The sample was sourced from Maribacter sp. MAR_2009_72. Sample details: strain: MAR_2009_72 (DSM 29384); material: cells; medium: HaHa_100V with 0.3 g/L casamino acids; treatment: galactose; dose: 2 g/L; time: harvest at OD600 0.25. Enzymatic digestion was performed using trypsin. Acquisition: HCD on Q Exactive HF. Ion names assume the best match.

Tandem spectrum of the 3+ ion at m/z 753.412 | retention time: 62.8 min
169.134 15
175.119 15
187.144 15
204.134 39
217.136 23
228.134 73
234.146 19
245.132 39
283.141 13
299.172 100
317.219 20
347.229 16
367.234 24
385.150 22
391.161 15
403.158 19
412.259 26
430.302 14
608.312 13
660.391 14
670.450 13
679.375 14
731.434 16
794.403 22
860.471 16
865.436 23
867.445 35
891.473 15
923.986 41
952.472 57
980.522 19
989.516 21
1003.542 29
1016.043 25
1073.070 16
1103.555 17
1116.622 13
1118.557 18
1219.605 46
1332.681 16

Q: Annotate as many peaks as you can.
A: {"y2+": 204.134, "b2+": 228.134, "b3+": 299.172, "y3+": 317.219, "b4+": 412.259, "y4+": 430.302, "y6+": 660.391, "y7+": 731.434, "y8+": 860.471, "y16++": 867.445, "y17++": 923.986, "y18++": 980.522, "y9+": 989.516, "y19++": 1016.043, "y20++": 1073.070, "y10+": 1118.557, "y11+": 1219.605, "y12+": 1332.681}

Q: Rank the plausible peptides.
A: INALLTGDKITEEEATELIGK (0.99)

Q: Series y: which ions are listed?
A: y2, y3, y4, y6, y7, y8, y9, y10, y11, y12, y16, y17, y18, y19 and y20.

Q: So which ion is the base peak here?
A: Assignment for m/z 299.172: b3+, i.e. the first 3 residues (INA), charge 1+.

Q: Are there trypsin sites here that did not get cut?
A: 1 found, after K9.

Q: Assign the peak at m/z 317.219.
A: For m/z 317.219, the assignment is y3+: the last 3 residues (IGK), charge 1+.